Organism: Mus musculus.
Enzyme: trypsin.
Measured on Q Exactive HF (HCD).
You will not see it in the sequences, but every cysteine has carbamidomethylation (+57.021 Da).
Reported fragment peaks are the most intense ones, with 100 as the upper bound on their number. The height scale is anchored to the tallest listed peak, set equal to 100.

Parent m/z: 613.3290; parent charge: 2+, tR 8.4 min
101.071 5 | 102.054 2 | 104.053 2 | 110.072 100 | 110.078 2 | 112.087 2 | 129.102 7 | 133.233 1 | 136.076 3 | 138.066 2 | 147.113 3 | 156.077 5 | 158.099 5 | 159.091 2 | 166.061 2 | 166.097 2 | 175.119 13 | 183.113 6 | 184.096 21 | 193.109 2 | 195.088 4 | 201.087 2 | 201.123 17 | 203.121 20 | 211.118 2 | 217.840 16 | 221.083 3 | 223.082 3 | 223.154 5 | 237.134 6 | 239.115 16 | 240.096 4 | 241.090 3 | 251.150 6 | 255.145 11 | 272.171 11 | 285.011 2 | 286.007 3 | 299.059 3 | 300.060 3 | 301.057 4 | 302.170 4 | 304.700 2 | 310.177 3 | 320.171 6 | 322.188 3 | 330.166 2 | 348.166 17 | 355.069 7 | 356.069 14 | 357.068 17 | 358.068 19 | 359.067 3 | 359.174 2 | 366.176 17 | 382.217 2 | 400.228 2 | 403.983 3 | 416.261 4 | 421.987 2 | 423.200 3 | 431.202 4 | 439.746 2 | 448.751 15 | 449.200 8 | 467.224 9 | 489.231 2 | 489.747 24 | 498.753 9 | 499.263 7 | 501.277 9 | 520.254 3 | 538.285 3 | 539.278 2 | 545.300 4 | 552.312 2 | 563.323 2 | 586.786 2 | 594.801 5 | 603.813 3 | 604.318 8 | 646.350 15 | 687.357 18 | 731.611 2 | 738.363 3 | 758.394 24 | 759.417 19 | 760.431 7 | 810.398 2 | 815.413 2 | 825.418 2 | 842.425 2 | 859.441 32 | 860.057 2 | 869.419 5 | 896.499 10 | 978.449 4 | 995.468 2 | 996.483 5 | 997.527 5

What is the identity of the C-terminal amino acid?
Arginine (R).

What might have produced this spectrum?
K[Succinyl]THLTELQR, firm

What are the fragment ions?
* 101.071 = immonium Q
* 102.054 = immonium E
* 110.072 = immonium H
* 112.087 = immonium R-NH3
* 175.119 = y1
* 201.123 = a1
* 302.170 = a2
* 330.166 = b2
* 416.261 = y3
* 439.746 = y7-H2O++
* 448.751 = y7++
* 467.224 = b3
* 545.300 = y4
* 604.318 = prec-H2O++
* 646.350 = y5
* 810.398 = b6
* 896.499 = y7

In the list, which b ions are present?
b2, b3 and b6.

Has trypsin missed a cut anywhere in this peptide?
No site was missed.

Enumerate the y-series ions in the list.
y1, y3, y4, y5 and y7.